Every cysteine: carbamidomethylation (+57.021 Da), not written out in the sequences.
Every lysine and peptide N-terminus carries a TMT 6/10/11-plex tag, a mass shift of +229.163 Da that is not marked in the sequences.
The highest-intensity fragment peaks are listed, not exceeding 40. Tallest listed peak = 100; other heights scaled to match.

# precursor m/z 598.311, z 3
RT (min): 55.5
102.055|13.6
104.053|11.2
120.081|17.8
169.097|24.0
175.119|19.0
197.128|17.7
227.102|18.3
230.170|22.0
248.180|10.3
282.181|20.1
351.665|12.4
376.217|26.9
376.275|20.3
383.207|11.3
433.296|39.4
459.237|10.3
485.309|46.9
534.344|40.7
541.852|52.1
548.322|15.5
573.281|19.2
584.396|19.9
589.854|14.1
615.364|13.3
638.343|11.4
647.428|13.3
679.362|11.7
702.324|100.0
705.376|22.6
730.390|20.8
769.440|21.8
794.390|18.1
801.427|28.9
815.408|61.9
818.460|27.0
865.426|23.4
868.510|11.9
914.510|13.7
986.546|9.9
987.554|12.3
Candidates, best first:
- NDNELLADMLM(+15.99)LR: highly likely, 95%
Modified residues: oxidation on M11 | Elemental formula: C72[13C]4H130N19[15N]O25S2 | Calculated mass: 1791.9062 Da | Explained intensity: 44% | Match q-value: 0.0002 | Observed mass: 1791.911 Da | Stretches of unproven order: N1-D2, L10-L12
Fragment ions: 702.32 -> b4, 815.41 -> b5, 801.43 -> y7-CH4SO, 865.43 -> y7, 230.17 -> whole tag, 730.39 -> y6-CH4SO, 573.28 -> b3, 175.12 -> y1, 794.39 -> y6, 548.32 -> y4, 914.51 -> y8-CH4SO, 102.06 -> immonium E, 615.36 -> y5-CH4SO, 679.36 -> y5, 104.05 -> immonium M, 459.24 -> b2

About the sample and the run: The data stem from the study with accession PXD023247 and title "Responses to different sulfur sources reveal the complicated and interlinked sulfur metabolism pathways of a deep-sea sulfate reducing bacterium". Sample source (organism): Oceanidesulfovibrio marinus. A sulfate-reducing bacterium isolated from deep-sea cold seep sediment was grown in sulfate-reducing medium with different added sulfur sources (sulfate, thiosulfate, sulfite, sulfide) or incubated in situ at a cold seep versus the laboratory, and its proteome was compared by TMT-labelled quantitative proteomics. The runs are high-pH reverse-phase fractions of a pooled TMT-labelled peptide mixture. Sample details: run type: fraction series; strain: CS1; material: cells. The proteins were cleaved with trypsin. The instrument in this experiment was Q Exactive Plus; ions were fragmented by HCD.